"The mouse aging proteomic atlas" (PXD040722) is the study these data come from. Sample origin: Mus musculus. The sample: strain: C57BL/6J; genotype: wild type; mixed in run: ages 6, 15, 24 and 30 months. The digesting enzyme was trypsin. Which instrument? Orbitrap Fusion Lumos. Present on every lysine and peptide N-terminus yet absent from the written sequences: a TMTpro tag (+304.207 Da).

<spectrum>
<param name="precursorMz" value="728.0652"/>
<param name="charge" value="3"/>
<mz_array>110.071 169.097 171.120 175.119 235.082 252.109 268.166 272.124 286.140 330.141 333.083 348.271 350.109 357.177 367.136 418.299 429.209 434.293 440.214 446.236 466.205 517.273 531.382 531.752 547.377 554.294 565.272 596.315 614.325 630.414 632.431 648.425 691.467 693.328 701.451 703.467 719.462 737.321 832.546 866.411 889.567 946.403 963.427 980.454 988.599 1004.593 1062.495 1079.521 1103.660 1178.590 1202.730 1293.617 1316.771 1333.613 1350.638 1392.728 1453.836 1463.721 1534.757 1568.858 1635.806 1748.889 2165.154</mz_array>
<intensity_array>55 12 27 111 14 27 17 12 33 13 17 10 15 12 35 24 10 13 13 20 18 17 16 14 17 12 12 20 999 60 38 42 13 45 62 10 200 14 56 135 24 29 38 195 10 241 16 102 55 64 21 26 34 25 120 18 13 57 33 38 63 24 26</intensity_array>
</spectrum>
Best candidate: no confident match